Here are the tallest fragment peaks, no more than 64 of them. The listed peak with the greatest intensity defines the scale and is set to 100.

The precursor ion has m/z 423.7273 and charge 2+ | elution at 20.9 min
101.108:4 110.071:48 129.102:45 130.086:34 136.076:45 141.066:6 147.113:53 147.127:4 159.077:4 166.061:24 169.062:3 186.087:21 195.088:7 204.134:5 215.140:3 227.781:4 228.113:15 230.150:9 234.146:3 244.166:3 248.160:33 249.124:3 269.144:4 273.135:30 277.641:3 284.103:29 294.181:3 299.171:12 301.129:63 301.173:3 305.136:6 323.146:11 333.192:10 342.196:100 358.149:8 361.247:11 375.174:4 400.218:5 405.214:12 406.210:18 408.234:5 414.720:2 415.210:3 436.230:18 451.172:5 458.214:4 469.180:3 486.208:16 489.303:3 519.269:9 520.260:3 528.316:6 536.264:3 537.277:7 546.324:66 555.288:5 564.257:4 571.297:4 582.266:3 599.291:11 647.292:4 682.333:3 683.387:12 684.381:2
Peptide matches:
* YHGQLTK [confident, 99%]
Monoisotopic mass: 845.4396 Da | Precursor error: +0.6 ppm | Share of listed intensity explained: 78% | Bond coverage: 6 of 6 | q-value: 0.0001 | Source protein: Carnitine O-palmitoyltransferase 2, mitochondrial (Cpt2, P52825) | Protein positions: 538-544 | Organism: Mus musculus | Residues whose order the peaks leave open: none
Ions assigned:
y(6)^2 342.196
y(5) 546.324
b(2) 301.129
y(1) 147.113
Imm-H 110.071
Imm-Y 136.076
y(1)-H2O 129.102
y(1)-NH3 130.086
y(2) 248.160
a(2) 273.135
internal-GQ 186.087
internal-HGQL 436.230
b(4) 486.208
y(6) 683.387
internal-GQL 299.171
y(3) 361.247
internal-HGQ 323.146
b(5) 599.291
y(6)-H2O^2 333.192
y(2)-H2O 230.150
b(3) 358.149
internal-HG 195.088
y(5)-H2O 528.316
internal-GQLT 400.218
a(5) 571.297
a(4) 458.214
Imm-K 101.108
b(6)-H2O 682.333
b(4)-NH3 469.180
y(4) 489.303
internal-LT 215.140
b(5)-NH3 582.266
precursor-NH3^2 415.210
precursor-H2O^2 414.720

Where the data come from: Source species: Mus musculus. Conditions of this sample: strain: PWK/PhJ; material: heart. Digest: trypsin. Acquisition: HCD on Orbitrap Exploris 480.